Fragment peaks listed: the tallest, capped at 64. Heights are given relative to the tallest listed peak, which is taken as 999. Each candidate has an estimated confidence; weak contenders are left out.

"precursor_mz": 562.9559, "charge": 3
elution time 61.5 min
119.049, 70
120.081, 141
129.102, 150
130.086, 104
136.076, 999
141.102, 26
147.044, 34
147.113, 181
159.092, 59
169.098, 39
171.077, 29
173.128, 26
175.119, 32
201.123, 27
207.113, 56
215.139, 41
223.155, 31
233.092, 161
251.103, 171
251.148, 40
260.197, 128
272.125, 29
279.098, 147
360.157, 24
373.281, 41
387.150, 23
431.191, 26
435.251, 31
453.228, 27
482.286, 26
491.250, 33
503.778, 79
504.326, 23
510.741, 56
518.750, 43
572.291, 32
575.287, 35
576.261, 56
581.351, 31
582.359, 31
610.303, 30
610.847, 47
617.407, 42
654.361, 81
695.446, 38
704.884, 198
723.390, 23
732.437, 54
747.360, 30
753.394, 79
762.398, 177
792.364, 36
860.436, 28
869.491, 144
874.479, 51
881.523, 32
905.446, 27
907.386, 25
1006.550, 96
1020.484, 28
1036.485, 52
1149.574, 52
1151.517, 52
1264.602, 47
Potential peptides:
1. YN[Deamidated]TSTLHHDIMLLK	99%
Modifications: deamidation on N2 | Formula: C75H119N19O23S | Monoisotopic mass: 1685.8447 Da | Source protein: Chymase (CMA1, P23946) | Protein's organism: Homo sapiens | Precursor neutral mass: 1685.846 Da | Order not fixed by the main ion series: T5-L6
Annotated peaks: 147.113 (y1), 260.197 (y2), 373.281 (y3), 504.326 (y4), 617.407 (y5), 732.437 (y6), 869.491 (y7), 435.251 (y7 2+), 1006.550 (y8), 503.778 (y8 2+), 610.847 (y10 2+), 654.361 (y11 2+), 704.884 (y12 2+), 762.398 (y13 2+), 279.098 (b2), 129.102 (y1-H2O), 130.086 (y1-NH3), 753.394 (y13-H2O 2+), 251.103 (a2), 215.139 (int. TL), 223.155 (int. LH-CO), 251.148 (int. LH), 360.157 (int. DIM), 136.076 (immonium Y)

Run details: Sample origin: Homo sapiens. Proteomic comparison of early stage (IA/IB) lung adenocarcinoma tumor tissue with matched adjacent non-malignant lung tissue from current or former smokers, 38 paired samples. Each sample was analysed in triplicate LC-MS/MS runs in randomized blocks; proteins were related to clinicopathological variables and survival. Conditions of this sample: material: lung tissue; clinical group: lung adenocarcinoma tumor; method: nanoLC-MS/MS, Q Exactive Plus, data-dependent, label-free. enzyme=trypsin. Fragmentation method: HCD.